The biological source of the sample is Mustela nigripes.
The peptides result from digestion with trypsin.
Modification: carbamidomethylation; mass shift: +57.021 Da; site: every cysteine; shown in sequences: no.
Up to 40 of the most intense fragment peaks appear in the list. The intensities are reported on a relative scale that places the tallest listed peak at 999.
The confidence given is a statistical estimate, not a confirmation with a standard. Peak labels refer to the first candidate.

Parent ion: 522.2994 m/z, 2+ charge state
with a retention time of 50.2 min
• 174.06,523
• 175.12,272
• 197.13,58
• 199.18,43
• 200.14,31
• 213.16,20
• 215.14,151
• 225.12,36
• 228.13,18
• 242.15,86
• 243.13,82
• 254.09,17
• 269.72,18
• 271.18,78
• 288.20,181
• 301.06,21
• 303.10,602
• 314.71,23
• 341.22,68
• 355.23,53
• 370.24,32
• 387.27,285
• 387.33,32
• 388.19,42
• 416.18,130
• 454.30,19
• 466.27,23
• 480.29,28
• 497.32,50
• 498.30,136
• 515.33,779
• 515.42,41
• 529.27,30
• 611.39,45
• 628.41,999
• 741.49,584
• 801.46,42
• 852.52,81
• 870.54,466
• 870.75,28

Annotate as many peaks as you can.
y1 +R (175.12), y2 +L (288.20), y3 +V (387.27), y4 +Q (515.33), y5 +L (628.41), y5++ (314.71), y6 +L (741.49), y7 +E (870.54), b1 +[+42.0106]-M (174.06), b2 +E (303.10), b3 +L (416.18), b4 +L (529.27), y2-NH3 (271.18), y3-NH3 (370.24), y4-H2O (497.32), y4-NH3 (498.30), y5-NH3 (611.39), y7-H2O (852.52), a3 (388.19), internal QV-CO (200.14), internal VL (213.16), internal EL-CO (215.14), internal EL-H2O (225.12), internal QV (228.13), internal LQ (242.15), internal EL (243.13), internal LQV (341.22), internal LLQ (355.23), internal LLQV (454.30)

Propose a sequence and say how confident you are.
[+42.0106]-MELLQVLR
How sure: almost certain